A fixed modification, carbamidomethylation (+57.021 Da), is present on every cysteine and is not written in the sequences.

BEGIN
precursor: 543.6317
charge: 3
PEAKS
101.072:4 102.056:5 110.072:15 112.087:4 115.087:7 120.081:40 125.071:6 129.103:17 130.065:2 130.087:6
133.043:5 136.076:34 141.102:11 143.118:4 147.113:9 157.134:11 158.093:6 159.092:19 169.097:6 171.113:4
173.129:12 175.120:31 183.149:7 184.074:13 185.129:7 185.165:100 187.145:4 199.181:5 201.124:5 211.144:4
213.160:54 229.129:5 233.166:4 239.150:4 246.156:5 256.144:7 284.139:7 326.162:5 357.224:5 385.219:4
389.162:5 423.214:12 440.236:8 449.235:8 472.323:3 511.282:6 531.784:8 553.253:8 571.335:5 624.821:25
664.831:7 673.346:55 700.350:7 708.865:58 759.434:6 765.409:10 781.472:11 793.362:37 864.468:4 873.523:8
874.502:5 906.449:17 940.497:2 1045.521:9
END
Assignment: VIAPWRLPE(me)FCAR [strong, 85%]
Calculated mass: 1627.8657 Da
Cleavages seen: 10 of 12
Taxon: Neurospora crassa
Measured neutral mass: 1627.873 Da
Fragment ions: a2 185.17 | y11++ 708.87 | y10++ 673.35 | b2 213.16 | Imm-F 120.08 | y6 793.36 | y1 175.12 | y9++ 624.82 | Imm-W 159.09 | y7 906.45 | internal-AP-CO 141.10 | internal-IA-CO 157.13 | y12++ 765.41 | y8-NH3 1045.52 | y4 553.25 | y10+++ 449.24 | y8++ 531.78 | y11-NH3++ 700.35 | y10-NH3++ 664.83 | internal-PW-CO 256.14 | internal-PW 284.14 | internal-IA 185.13 | internal-LP-CO 183.15 | internal-AP 169.10 | internal-APWR 511.28 | y1-NH3 158.09 | y2-NH3 229.13 | y3-NH3 389.16 | Imm-C(cam) 133.04 | y2 246.16 | Imm-R-NH3 112.09 | internal-LP 211.14

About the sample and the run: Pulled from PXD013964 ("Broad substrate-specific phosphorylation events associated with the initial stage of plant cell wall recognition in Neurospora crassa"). The sample was sourced from Neurospora crassa. Enzymatic digestion was performed using trypsin. The experiment used Q Exactive as its mass spectrometer.